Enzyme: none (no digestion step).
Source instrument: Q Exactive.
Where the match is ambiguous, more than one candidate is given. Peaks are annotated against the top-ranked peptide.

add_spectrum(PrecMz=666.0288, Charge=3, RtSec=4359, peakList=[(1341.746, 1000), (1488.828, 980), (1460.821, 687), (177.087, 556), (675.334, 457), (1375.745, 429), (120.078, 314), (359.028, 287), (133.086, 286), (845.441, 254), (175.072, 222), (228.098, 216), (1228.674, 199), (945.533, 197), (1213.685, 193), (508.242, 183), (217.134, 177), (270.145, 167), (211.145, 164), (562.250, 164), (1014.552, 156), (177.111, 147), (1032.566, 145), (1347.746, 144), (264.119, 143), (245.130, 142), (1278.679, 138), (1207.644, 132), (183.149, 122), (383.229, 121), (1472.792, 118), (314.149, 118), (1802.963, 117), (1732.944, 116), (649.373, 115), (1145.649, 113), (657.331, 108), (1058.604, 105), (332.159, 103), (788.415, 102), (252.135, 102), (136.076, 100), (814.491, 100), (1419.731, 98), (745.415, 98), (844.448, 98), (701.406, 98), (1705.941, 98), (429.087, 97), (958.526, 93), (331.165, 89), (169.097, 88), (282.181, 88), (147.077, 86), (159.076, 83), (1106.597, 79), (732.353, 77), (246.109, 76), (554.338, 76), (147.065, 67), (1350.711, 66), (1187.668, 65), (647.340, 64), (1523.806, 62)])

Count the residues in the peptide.
Residue count: 18.

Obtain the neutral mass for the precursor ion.
(m/z − 1.00728) × 3 = 1995.065 Da.

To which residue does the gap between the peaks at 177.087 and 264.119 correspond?
The residue mass of serine (S) is 87.032, which matches the gap of 87.032.

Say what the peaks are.
136.076	imm Y
147.077	internal SS-CO
159.076	y2-H2O
169.097	internal PA
175.072	internal SS
177.087	y2
183.149	a2
211.145	b2
217.134	internal FP-CO
245.130	internal FP
246.109	y3-H2O
252.135	internal PAT-H2O
264.119	y3
270.145	internal PAT
282.181	b3
314.149	internal PFS-H2O
332.159	internal PFS
383.229	b4
508.242	y5
562.250	internal PATYE
647.340	a6
657.331	b6-H2O
675.334	b6
788.415	b7
845.441	b8
958.526	b9
1213.685	b11
1341.746	b12
1460.821	a13
1488.828	b13
1732.944	b15
1802.963	b16-NH3

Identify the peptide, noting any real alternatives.
LPATYEIGIVRQFPFSSA (secure)

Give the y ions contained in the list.
y2, y3 and y5.

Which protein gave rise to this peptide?
Polyamine-transporting ATPase 13A3 (ATP13A3, Q9H7F0), residues 614 to 631.